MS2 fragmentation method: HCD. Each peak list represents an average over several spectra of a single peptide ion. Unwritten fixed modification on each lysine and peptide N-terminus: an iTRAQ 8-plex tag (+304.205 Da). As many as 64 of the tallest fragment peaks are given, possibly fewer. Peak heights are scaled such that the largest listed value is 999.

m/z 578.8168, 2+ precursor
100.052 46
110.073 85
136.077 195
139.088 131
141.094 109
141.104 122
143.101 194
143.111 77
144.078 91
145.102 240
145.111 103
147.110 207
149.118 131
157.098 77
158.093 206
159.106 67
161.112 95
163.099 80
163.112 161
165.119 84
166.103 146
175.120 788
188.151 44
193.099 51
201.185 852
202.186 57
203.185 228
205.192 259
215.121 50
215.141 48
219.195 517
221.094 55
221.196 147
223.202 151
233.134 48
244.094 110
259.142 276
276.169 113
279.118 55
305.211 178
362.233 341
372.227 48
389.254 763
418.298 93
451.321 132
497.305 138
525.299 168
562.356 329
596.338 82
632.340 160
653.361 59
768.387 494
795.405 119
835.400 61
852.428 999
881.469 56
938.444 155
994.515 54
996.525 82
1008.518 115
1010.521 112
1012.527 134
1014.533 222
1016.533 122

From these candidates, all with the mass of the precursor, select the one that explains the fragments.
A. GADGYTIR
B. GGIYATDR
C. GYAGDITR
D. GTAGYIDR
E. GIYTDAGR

GYAGDITR, candidate C.

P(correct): 99%
Annotation: 175.120 = y1 | 276.169 = y2 | 389.254 = y3 | 632.340 = y6 | 795.405 = y7 | 362.233 = b1 | 525.299 = b2 | 596.338 = b3 | 653.361 = b4 | 768.387 = b5 | 881.469 = b6 | 158.093 = y1-NH3 | 259.142 = y2-NH3 | 372.227 = y3-NH3 | 497.305 = a2 | 244.094 = internal-AGD | 136.077 = immonium Y | 305.211 = intact tag